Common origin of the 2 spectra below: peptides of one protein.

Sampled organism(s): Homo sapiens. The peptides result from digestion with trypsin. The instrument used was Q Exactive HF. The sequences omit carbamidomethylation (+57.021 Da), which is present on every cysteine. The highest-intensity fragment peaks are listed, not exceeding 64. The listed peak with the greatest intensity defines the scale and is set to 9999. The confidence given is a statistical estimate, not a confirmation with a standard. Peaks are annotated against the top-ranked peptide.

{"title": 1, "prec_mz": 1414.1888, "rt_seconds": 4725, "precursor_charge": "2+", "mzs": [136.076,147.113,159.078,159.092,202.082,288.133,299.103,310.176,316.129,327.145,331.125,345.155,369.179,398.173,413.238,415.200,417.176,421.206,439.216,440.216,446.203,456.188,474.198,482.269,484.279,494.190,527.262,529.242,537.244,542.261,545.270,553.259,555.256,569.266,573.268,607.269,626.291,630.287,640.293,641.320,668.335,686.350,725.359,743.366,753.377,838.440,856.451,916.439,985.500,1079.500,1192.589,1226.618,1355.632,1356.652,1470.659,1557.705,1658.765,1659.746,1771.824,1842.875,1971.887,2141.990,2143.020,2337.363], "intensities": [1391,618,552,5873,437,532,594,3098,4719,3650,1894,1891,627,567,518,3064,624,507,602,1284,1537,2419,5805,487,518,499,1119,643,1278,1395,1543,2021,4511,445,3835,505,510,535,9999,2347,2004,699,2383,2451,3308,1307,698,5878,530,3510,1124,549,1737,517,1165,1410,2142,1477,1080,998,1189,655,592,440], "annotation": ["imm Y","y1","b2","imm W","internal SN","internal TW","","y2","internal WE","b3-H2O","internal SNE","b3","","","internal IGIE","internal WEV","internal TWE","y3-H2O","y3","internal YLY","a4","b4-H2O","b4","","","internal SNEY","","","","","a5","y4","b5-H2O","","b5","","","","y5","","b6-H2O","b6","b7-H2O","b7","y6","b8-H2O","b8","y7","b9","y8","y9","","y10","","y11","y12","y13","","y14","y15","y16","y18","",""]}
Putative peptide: GTWEVIGIEALTSDYLYYISNEYK
Certainty: 99%

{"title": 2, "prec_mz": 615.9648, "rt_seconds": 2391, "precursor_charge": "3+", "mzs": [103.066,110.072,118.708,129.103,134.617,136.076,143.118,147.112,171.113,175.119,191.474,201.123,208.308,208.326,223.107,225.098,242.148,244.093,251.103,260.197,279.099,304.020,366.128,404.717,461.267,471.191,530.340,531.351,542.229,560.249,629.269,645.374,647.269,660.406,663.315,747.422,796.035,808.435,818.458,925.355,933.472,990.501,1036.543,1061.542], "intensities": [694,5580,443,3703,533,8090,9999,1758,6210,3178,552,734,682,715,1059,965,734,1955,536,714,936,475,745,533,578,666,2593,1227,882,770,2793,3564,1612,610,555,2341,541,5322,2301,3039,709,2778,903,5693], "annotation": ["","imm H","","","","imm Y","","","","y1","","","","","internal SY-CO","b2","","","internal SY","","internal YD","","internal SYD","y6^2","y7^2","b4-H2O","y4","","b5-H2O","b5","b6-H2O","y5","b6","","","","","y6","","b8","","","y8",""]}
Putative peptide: HSYTASYDIYDLNKR
Certainty: 99%
Likely interfering peptide: AVAGDASESALLK, 2+, precursor 616.33. Ions: 147.112: y1, 171.113: b2, 242.148: b3, 260.197: y2, 531.351: y5, 747.422: y7, 818.458: y8, 1061.542: y11

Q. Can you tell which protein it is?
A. Dipeptidyl peptidase 4 (DPP4, P27487).

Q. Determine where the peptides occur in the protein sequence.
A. HSYTASYDIYDLNKR (126-140), GTWEVIGIEALTSDYLYYISNEYK (400-423).

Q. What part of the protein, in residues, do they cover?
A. Residue count: 39 covered of 766 total (5%).